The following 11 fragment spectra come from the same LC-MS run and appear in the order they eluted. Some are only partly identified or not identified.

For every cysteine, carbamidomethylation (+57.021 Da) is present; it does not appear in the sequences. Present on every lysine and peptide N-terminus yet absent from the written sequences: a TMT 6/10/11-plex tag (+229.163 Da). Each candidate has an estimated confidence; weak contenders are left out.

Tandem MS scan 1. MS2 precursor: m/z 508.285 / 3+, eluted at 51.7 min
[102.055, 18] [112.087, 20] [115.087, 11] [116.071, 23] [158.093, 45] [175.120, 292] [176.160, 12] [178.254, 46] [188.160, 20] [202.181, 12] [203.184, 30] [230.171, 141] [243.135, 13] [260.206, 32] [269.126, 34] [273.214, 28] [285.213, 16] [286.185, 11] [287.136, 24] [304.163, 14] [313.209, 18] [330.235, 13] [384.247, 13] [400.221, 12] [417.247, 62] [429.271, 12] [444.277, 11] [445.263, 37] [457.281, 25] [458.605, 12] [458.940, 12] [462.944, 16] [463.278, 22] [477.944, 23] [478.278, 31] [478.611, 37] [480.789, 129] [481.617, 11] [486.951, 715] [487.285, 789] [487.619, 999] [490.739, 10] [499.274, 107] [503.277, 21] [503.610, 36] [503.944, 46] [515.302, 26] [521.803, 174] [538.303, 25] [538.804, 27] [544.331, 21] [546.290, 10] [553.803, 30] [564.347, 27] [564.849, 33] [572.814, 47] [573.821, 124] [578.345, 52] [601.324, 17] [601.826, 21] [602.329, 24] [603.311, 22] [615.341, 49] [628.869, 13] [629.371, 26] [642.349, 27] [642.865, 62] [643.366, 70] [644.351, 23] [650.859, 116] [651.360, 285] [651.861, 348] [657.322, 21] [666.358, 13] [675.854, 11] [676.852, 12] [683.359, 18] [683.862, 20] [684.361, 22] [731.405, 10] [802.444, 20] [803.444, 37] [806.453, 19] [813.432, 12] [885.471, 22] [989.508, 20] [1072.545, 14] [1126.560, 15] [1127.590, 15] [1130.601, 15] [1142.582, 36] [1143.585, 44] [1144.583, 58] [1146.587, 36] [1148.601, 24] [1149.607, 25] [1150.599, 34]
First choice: M(+15.99)ADKGEIER - 0.90
Mods: oxidation on M1
Bonds covered: 8 of 8
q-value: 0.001
Source protein: Transcriptional regulator, AbiEi antitoxin, Type IV TA system (Dhaf_4655, B8FXQ1)
Peak annotations: 102.055 E immonium; 112.087 R-NH3 immonium; 158.093 y1-NH3; 175.120 y1; 230.171 whole tag; 287.136 y2-NH3; 304.163 y2; 384.247 b2-CH4SO; 400.221 y3-NH3; 417.247 y3; 480.789 y6 2+; 486.951 p-CH4SO 3+; 487.285 p-CH4SO 3+ 13C; 487.619 p-CH4SO 3+ 13C2; 499.274 b3-CH4SO; 538.303 y7 2+; 538.804 y7 2+ 13C; 546.290 y4; 553.803 b6 2+; 573.821 y8 2+; 601.826 b7-NH3 2+; 602.329 b7-NH3 2+ 13C; 603.311 y5; 666.358 b8-NH3 2+

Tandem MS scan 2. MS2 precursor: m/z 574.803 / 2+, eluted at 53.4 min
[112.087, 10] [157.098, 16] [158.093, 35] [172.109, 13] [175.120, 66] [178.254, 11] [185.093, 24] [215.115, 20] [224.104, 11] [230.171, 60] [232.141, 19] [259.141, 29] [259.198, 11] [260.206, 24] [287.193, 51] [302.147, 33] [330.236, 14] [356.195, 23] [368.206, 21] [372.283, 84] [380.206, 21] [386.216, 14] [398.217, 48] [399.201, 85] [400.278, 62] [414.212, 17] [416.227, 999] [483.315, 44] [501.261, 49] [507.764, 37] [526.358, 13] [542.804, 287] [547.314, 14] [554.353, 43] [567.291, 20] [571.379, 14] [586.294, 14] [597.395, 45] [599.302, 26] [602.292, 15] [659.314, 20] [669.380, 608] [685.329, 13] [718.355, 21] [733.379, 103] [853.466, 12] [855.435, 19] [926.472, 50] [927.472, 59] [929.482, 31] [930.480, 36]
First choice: GLM(+15.99)ADPSGR - 0.99
Mods: oxidation on M3
Bonds covered: 6 of 8
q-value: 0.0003
Source protein: DNA-directed RNA polymerase subunit beta' (rpoC, Q250N9)
Peak annotations: 112.087 R-NH3 immonium; 157.098 int PS-CO; 158.093 y1-NH3; 175.120 y1; 185.093 int PS; 215.115 y2-NH3; 230.171 whole tag; 232.141 y2; 259.198 a1; 287.193 b1; 302.147 y3-NH3; 372.283 a2; 398.217 y4-H2O; 399.201 y4-NH3; 400.278 b2; 416.227 y4; 483.315 b3-CH4SO; 542.804 p-CH4SO 2+; 547.314 b3; 554.353 b4-CH4SO; 602.292 y6; 669.380 b5-CH4SO; 685.329 y7-CH4SO; 733.379 b5; 853.466 b7-CH4SO

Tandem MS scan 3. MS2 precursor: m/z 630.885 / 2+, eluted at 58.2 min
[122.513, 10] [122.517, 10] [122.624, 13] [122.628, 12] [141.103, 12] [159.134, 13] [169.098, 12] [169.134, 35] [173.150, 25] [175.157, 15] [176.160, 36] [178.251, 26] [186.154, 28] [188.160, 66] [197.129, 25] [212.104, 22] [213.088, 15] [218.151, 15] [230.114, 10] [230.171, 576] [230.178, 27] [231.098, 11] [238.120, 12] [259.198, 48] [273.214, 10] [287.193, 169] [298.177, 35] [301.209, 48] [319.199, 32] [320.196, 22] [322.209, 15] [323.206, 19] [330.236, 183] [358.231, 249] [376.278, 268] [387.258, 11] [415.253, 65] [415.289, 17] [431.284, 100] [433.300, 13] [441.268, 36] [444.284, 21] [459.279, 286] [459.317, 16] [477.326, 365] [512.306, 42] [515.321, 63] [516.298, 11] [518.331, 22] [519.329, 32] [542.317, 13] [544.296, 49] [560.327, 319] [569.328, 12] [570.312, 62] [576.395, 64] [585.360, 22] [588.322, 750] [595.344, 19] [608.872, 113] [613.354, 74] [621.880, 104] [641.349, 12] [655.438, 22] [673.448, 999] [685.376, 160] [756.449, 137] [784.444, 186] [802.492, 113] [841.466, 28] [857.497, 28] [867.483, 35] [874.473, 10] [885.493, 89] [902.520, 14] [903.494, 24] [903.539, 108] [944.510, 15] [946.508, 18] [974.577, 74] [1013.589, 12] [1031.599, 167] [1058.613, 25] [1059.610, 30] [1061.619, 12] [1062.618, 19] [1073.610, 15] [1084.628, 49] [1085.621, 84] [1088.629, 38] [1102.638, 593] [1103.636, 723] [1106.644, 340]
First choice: GATEPVTK - 0.99
Mods: only the fixed ones
Bonds covered: 7 of 7
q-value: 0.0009
Source protein: Large ribosomal subunit protein uL22 (rplV, B8G1X1)
Peak annotations: 169.134 int PV-CO; 197.129 int PV; 213.088 int TE-H2O; 230.171 whole tag; 231.098 int TE; 259.198 a1; 287.193 b1; 298.177 int PVT; 330.236 a2; 358.231 b2; 376.278 y1; 431.284 a3; 441.268 b3-H2O; 459.279 b3; 459.317 y2-H2O; 477.326 y2; 560.327 a4; 570.312 b4-H2O; 576.395 y3; 588.322 b4; 621.880 p-H2O 2+; 655.438 y4-H2O; 673.448 y4; 685.376 b5; 756.449 a6; 784.444 b6; 802.492 y5; 857.497 a7; 867.483 b7-H2O; 885.493 b7; 903.539 y6; 974.577 y7

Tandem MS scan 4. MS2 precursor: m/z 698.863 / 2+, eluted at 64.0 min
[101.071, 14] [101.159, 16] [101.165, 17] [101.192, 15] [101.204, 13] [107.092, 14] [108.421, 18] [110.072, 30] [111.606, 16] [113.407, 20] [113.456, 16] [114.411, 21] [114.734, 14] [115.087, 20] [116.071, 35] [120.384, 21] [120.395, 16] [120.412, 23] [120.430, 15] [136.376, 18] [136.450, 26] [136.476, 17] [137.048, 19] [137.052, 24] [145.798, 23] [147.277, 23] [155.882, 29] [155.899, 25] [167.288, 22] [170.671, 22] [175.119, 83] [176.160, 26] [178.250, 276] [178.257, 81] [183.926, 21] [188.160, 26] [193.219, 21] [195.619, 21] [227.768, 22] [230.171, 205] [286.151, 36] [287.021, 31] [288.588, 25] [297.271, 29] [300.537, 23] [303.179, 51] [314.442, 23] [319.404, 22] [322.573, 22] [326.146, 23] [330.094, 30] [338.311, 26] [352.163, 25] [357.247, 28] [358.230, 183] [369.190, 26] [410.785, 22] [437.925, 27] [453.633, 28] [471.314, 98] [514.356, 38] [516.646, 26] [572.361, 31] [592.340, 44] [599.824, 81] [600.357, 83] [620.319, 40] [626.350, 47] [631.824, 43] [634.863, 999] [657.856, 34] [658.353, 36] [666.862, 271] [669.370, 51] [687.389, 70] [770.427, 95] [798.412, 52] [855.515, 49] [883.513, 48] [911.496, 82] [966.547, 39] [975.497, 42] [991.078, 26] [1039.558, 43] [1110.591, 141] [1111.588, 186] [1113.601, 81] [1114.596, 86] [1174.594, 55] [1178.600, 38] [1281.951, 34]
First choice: QLESM(+15.99)LM(+15.99)QR - 0.90
Mods: oxidation on M5 and oxidation on M7
Bonds covered: 6 of 8
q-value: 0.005
Source protein: Protein translocase subunit SecY (secY, B8G1Y6)
Peak annotations: 101.071 Q immonium; 175.119 y1; 230.171 whole tag; 286.151 y2-NH3; 303.179 y2; 358.230 b1; 471.314 b2; 572.361 a3; 600.357 b3; 666.862 p-CH4SO 2+; 687.389 b4; 770.427 b5-CH4SO; 883.513 b6-CH4SO; 975.497 y8-CH4SO

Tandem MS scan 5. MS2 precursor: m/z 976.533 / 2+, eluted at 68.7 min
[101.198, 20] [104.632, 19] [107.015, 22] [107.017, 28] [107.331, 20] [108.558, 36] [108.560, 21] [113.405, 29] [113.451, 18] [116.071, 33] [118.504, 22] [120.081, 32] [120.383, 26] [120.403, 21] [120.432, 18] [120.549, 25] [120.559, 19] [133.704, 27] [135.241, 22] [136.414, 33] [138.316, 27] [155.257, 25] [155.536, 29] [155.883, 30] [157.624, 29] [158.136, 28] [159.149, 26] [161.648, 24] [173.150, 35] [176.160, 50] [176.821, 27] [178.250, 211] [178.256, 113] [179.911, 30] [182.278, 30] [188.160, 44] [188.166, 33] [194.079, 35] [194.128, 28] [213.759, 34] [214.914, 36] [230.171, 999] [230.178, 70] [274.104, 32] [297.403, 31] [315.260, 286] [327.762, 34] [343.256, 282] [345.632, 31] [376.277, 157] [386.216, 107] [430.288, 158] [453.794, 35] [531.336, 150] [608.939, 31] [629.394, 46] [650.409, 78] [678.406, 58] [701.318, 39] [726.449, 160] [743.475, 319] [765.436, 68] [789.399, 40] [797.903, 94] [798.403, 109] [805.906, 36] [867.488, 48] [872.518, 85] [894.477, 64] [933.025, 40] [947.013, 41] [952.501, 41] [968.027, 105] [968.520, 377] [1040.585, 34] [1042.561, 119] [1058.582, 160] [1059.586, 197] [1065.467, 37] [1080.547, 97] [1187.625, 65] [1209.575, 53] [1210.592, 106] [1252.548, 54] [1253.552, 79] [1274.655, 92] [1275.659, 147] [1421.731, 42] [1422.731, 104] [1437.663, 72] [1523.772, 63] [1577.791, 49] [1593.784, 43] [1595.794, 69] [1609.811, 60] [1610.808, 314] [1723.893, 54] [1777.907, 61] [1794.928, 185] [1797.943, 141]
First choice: ISTFSEGEEPNRK - 0.99
Mods: only the fixed ones
Bonds covered: 9 of 12
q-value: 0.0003
Source protein: RNA-binding protein KhpB (khpB, B8G0L4)
Peak annotations: 120.081 F immonium; 230.171 whole tag; 274.104 int SEG; 315.260 a1; 343.256 b1; 376.277 y1; 430.288 b2; 531.336 b3; 629.394 y3-NH3; 650.409 a4; 678.406 b4; 726.449 y4-NH3; 743.475 y4; 765.436 b5; 872.518 y5; 894.477 b6; 968.027 p-NH3 2+; 1058.582 y7; 1059.586 y7 13C; 1080.547 b8; 1187.625 y8; 1274.655 y9; 1421.731 y10; 1609.811 y12

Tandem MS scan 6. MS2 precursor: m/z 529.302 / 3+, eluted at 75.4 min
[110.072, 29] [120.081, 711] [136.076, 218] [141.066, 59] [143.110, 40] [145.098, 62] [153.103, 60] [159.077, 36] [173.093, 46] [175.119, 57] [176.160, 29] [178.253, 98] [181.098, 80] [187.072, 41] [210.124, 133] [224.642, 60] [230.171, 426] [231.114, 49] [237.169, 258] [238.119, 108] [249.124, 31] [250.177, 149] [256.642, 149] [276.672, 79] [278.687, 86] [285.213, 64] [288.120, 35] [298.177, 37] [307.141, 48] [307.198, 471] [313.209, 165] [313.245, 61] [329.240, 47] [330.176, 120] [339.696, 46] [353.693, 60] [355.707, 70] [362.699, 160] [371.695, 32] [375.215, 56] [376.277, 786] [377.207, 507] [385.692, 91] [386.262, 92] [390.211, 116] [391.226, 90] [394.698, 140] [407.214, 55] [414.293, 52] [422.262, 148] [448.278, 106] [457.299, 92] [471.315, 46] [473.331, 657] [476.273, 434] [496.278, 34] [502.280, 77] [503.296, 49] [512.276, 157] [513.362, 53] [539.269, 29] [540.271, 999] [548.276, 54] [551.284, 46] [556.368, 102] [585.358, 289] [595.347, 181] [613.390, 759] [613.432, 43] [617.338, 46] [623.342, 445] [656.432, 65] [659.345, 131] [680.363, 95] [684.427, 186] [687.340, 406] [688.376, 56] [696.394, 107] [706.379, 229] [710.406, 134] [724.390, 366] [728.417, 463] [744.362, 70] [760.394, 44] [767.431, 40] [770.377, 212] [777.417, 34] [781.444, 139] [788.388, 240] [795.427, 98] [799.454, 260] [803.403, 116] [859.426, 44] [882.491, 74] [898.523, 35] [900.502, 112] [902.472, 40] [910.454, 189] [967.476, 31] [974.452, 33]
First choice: VQAGVVDANLGSAR - 0.60; or VQAGVVDANIGSAR - 0.30
Peak annotations for the first candidate: 175.119 y1; 230.171 whole tag; 329.240 b1; 377.207 y12 3+; 390.211 y4; 457.299 b2; 503.296 y5; 585.358 b4; 617.338 y6; 656.432 a5; 684.427 b5; 688.376 y7; 803.403 y8; 898.523 b7; 902.472 y9

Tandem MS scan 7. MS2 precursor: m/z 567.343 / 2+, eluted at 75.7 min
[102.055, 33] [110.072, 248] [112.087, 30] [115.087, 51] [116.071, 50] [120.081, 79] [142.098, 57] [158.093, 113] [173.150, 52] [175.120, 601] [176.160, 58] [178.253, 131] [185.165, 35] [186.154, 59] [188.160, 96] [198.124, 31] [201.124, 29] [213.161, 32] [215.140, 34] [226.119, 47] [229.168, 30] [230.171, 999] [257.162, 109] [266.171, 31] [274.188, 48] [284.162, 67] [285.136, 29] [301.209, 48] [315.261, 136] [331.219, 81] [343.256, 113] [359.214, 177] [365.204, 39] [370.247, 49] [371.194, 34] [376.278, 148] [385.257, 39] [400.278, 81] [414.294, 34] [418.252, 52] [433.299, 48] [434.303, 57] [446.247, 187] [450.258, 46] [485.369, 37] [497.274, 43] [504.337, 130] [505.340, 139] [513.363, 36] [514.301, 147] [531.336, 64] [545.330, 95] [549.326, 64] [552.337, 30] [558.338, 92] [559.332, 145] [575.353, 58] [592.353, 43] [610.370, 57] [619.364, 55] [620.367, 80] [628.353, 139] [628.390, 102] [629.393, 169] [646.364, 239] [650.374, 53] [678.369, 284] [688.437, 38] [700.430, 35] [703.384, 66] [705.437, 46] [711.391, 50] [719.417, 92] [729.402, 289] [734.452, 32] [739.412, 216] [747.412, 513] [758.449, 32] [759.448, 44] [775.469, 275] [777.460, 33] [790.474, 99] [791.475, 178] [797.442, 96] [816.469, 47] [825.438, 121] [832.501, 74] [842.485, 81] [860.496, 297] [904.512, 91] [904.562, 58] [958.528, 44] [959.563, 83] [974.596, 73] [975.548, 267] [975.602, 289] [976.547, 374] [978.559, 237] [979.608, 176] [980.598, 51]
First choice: ESISTLVR - 0.99
Mods: only the fixed ones
Bonds covered: 7 of 7
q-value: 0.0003
Source protein: Transcriptional regulator, GntR family (Dhaf_4635, B8FXN5)
Peak annotations: 102.055 E immonium; 112.087 R-NH3 immonium; 158.093 y1-NH3; 175.120 y1; 230.171 whole tag; 257.162 y2-NH3; 274.188 y2; 331.219 a1; 359.214 b1; 370.247 y3-NH3; 418.252 a2; 446.247 b2; 531.336 a3; 558.338 p-H2O 2+; 559.332 b3; 575.353 y5; 628.353 b4-H2O; 646.364 b4; 688.437 y6; 719.417 a5; 729.402 b5-H2O; 747.412 b5; 758.449 y7-NH3; 775.469 y7; 832.501 a6; 842.485 b6-H2O; 860.496 b6; 959.563 b7

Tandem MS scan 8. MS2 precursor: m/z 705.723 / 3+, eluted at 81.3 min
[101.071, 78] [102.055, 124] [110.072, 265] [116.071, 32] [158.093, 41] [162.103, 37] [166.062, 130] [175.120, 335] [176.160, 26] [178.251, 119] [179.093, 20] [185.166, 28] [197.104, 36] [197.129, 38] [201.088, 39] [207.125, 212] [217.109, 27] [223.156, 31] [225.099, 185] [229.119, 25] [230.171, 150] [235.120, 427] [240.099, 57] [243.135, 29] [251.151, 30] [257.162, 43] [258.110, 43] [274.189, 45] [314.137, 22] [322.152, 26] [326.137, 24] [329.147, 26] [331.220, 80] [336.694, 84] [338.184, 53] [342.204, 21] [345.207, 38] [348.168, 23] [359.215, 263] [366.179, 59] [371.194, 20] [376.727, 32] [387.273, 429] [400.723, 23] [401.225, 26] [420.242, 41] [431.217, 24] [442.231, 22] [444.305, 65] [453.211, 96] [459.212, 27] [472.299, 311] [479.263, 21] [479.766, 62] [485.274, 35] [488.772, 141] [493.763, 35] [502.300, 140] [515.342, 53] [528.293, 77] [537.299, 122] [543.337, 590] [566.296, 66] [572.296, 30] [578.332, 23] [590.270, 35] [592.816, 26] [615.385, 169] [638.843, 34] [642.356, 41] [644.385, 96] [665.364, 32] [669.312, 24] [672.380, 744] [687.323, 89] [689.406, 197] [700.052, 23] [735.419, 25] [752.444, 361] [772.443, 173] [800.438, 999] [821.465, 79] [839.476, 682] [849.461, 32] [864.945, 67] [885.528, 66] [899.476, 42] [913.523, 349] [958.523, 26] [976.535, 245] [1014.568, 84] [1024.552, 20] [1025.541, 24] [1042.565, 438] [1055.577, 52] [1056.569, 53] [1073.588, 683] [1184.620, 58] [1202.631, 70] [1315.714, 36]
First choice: ELAEQLEPHSHLDLVR - 0.99
Mods: only the fixed ones
Bonds covered: 15 of 15
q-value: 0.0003
Source protein: Endonuclease MutS2 (mutS2, B8G0M9)
Peak annotations: 101.071 Q immonium; 102.055 E immonium; 110.072 H immonium; 158.093 y1-NH3; 175.120 y1; 197.104 int HS-CO; 201.088 int AE; 207.125 int PH-CO; 223.156 int HL-CO; 225.099 int HS; 229.119 int LD; 230.171 whole tag; 235.120 int PH; 240.099 int EQ-H2O; 243.135 int LE; 251.151 int HL; 257.162 y2-NH3; 258.110 int EQ; 274.189 y2; 322.152 int PHS; 329.147 int AEQ; 331.220 a1; 338.184 int SHL; 342.204 int LDL; 359.215 b1; 366.179 int HLD; 371.194 int EQL; 376.727 y6 2+; 387.273 y3; 420.242 y7 2+; 442.231 int LAEQ; 444.305 a2; 453.211 int SHLD; 459.212 int PHSH; 472.299 b2; 479.263 int HLDL; 479.766 y8-H2O 2+; 485.274 y4-NH3; 488.772 y8 2+; 502.300 y4; 515.342 a3; 528.293 y9-H2O 2+; 537.299 y9 2+; 543.337 b3; 572.296 int PHSHL; 592.816 y10-H2O 2+; 615.385 y5; 638.843 b9 2+; 644.385 a4; 672.380 b4; 687.323 int PHSHLD; 700.052 p-NH3 3+; 735.419 y6-NH3; 752.444 y6; 772.443 a5; 800.438 b5; 821.465 y7-H2O; 839.476 y7; 864.945 b13 2+; 885.528 a6; 913.523 b6; 958.523 y8-H2O; 976.535 y8; 1014.568 a7; 1024.552 b7-H2O; 1025.541 b7-NH3; 1042.565 b7; 1055.577 y9-H2O; 1056.569 y9-NH3; 1073.588 y9; 1184.620 y10-H2O; 1202.631 y10; 1315.714 y11

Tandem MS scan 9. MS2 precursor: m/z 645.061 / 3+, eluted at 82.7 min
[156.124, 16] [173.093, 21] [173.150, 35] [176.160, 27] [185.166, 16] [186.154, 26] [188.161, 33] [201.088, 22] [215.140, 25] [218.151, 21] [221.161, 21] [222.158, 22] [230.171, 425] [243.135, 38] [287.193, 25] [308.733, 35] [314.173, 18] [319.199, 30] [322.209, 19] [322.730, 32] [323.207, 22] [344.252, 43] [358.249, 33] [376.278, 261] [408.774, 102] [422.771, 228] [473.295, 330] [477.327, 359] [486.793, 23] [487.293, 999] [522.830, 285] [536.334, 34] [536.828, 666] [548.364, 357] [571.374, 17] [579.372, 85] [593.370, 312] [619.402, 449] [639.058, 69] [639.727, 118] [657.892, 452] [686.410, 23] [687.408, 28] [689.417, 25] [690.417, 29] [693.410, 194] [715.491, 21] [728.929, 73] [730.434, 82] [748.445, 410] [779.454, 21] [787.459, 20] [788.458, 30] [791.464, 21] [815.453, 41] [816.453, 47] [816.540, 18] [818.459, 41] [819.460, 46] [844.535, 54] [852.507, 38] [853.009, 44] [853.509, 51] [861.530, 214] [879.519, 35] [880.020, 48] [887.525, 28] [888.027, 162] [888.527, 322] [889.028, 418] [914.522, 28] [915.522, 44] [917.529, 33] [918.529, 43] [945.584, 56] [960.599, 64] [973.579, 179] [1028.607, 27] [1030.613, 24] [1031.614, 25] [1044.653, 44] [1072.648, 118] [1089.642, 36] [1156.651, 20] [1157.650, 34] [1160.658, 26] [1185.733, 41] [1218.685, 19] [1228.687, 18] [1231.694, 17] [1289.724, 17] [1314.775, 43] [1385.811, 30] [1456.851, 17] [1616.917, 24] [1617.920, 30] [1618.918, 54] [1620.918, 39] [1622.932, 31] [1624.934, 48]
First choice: GKAEEVIEAATK - 0.99
Mods: only the fixed ones
Bonds covered: 11 of 11
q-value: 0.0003
Source protein: Nitrogen regulatory protein P-II (Dhaf_1144, B8G0Y8)
Peak annotations: 173.093 int AT; 201.088 int AE; 215.140 int IE-CO; 230.171 whole tag; 243.135 int IE; 287.193 b1; 314.173 int IEA; 322.730 b2 2+; 358.249 b3 2+; 376.278 y1; 422.771 b4 2+; 477.327 y2; 487.293 b5 2+; 536.828 b6 2+; 548.364 y3; 593.370 b7 2+; 619.402 y4; 639.058 p-H2O 3+; 657.892 b8 2+; 693.410 b9 2+; 715.491 b3; 728.929 b10 2+; 730.434 y5-H2O; 748.445 y5; 779.454 b11 2+; 816.540 a4; 844.535 b4; 861.530 y6; 945.584 a5; 960.599 y7; 973.579 b5; 1044.653 a6; 1072.648 b6; 1089.642 y8; 1185.733 b7; 1218.685 y9; 1289.724 y10; 1314.775 b8; 1385.811 b9; 1456.851 b10

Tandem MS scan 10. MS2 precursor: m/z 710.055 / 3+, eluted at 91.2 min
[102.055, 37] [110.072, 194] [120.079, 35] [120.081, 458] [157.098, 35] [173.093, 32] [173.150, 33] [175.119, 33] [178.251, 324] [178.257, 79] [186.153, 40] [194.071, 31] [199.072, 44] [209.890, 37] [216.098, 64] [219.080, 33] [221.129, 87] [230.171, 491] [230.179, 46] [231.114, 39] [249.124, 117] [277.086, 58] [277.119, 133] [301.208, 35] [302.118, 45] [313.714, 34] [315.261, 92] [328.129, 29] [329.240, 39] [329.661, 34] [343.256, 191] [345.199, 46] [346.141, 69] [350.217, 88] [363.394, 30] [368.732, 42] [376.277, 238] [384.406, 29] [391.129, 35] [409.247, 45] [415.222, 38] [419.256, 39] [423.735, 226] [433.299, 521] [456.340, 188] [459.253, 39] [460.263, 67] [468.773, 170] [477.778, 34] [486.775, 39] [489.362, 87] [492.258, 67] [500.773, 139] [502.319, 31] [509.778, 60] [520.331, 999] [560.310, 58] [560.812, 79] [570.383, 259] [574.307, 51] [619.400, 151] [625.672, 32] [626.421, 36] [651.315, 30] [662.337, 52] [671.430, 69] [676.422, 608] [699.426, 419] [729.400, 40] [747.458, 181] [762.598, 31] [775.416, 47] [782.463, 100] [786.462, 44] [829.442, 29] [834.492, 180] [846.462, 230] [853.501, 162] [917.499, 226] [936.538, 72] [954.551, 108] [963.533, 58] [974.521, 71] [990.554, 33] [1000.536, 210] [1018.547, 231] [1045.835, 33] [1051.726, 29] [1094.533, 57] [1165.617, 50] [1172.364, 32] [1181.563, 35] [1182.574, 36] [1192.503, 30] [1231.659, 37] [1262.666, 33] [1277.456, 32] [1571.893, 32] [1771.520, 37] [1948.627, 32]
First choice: ILNEM(+15.99)ATFESAGVSGK - 0.99
Mods: oxidation on M5
Bonds covered: 15 of 15
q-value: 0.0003
Source protein: Nicotinate-nucleotide--dimethylbenzimidazole phosphoribosyltransferase (cobT, B8G2F3)
Peak annotations: 102.055 E immonium; 120.081 F immonium; 157.098 int GV; 173.093 int AT; 216.098 int SAG; 219.080 int M(+15.99)A; 221.129 int TF-CO; 230.171 whole tag; 231.114 int TF-H2O; 249.124 int TF; 277.086 int EM(+15.99); 277.119 int FE; 315.261 a1; 343.256 b1; 376.277 y1; 391.129 int NEM(+15.99); 433.299 y2; 456.340 b2; 502.319 y3-H2O; 520.331 y3; 570.383 b3; 619.400 y4; 671.430 a4; 676.422 y5; 699.426 b4; 747.458 y6; 782.463 b5-CH4SO; 829.442 b5-NH3; 834.492 y7; 846.462 b5; 853.501 b6-CH4SO; 917.499 b6; 954.551 b7-CH4SO; 963.533 y8; 990.554 a7; 1000.536 b7-H2O; 1018.547 b7; 1165.617 b8

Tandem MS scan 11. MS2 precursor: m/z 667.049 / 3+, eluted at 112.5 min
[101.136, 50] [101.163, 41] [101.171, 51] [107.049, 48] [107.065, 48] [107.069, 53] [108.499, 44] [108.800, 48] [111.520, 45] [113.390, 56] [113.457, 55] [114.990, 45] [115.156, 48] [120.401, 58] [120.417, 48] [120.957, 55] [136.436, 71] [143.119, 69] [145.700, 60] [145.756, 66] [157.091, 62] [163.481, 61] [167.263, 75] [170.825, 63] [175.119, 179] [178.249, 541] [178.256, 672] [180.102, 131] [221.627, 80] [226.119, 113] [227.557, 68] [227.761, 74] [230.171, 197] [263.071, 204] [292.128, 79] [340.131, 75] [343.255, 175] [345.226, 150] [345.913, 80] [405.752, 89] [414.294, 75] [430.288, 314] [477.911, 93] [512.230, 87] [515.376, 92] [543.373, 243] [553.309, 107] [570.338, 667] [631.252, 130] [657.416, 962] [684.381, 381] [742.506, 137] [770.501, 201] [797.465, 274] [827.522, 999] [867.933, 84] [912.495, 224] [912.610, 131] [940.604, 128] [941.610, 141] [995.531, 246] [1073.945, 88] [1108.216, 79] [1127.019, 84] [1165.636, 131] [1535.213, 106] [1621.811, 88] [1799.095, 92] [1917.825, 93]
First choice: LSLNLGIM(+15.99)DLNPQGLR - 0.99
Mods: oxidation on M8
Bonds covered: 13 of 15
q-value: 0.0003
Source protein: Dipeptidase (Dhaf_2770, B8FX75)
Peak annotations: 175.119 y1; 226.119 int PQ; 230.171 whole tag; 263.071 int M(+15.99)D; 343.255 b1; 345.226 y3; 430.288 b2; 515.376 a3; 543.373 b3; 553.309 y5-NH3; 570.338 y5; 657.416 b4; 684.381 y6; 742.506 a5; 770.501 b5; 797.465 y7; 827.522 b6; 912.495 y8; 912.610 a7; 940.604 b7; 941.610 b7 13C; 995.531 y9-CH4SO; 1165.636 y11-CH4SO

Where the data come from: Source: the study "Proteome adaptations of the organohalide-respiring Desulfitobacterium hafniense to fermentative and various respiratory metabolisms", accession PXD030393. Organism(s): Desulfitobacterium hafniense DCB-2. Experimental condition: strain: DCB-2; material: cells; extract: OFF-Gel peptide fraction; fraction: 03. Enzyme used for proteolysis: trypsin. Instrument used: Orbitrap Fusion Lumos. Fragmentation used: HCD.